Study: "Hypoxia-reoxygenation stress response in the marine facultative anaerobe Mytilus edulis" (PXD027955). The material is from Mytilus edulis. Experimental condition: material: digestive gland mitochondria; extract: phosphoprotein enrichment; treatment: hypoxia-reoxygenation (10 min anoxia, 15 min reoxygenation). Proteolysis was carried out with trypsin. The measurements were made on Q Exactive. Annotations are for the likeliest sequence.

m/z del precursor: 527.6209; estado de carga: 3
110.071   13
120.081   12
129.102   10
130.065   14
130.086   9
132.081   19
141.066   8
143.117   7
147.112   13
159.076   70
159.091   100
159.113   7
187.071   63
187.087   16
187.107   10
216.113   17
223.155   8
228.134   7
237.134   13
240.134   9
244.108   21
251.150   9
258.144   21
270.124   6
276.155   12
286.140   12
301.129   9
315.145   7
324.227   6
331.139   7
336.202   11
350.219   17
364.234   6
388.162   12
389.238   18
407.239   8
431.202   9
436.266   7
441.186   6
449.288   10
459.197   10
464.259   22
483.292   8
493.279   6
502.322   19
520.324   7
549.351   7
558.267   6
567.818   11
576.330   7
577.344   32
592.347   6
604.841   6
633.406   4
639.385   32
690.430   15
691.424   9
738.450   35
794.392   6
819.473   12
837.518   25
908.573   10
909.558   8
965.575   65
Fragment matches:
ion	m/z
y1 +K	147.11
y2 +E	276.16
y3 +I	389.24
y4 +I	502.32
y5 +H	639.39
y6 +V	738.45
y7 +V	837.52
y9 +GA	965.58
y9++	483.29
y10++ +W	576.33
y11++ +G	604.84
b2 +DA	187.07
b3 +V	286.14
y1-H2O	129.10
y1-NH3	130.09
y10-NH3++	567.82
a2	159.08
a3	258.14
int. VS-CO	159.11
int. VS	187.11
int. GW-CO	216.11
int. HI-CO	223.16
int. GAV	228.13
int. VH	237.13
int. GW	244.11
int. HI	251.15
int. GWG	301.13
int. WGA	315.15
int. SGW	331.14
int. VVH	336.20
int. VHI	350.22
int. HII	364.23
int. SGWG	388.16
int. AVVH	407.24
int. VVHI	449.29
int. HIIE	493.28
Imm-H	110.07
Imm-W	159.09
Interpretation: DAVSGWGAVVHIIEK
Conf.: 99%
Elemental formula: C72H113N19O21
Calculated monoisotopic mass: 1579.8358 Da
Precursor mass error: +3.2 ppm
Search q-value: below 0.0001
Protein: Proteasome subunit beta (MEDL_2024, A0A8S3PRZ5)
Position in protein: 178-192
Species: Mytilus edulis